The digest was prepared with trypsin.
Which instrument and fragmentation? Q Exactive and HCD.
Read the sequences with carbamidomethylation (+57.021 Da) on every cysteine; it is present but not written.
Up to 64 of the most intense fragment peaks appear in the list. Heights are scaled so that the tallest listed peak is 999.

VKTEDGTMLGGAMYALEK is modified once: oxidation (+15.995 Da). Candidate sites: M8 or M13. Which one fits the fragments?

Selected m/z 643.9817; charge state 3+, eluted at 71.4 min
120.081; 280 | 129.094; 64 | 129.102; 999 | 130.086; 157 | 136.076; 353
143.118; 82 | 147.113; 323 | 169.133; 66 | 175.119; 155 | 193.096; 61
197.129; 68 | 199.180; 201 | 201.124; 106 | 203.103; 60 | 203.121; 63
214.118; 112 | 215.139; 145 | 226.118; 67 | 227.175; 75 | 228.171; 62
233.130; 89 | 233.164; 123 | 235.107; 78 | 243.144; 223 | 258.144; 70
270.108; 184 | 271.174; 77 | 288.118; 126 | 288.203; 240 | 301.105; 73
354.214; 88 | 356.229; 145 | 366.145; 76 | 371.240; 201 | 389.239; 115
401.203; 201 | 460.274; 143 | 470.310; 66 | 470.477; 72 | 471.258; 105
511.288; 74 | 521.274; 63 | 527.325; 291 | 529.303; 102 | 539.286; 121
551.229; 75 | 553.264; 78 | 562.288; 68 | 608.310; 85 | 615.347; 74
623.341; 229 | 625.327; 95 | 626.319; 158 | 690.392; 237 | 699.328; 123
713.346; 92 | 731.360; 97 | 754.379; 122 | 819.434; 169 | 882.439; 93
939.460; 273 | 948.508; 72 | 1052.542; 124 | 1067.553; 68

The modified residue is M8: VKTEDGTM(+15.99)LGGAMYALEK. Placement on M8 fits y6 at 754.379, y9 at 939.460 and y10 at 1052.542; placement on M13 does not.

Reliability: near certain, 99%
Identified fragments:
y1-18	129.10
imm(Y)	136.08
y1	147.11
y9	939.46
y5	623.34
y1-17	130.09
y4	460.27
y10	1052.54
y6	754.38
y3	389.24
b7	731.36
y8	882.44
b7-18	713.35
b11(2+)	553.26
y2-18	258.14
b2	228.17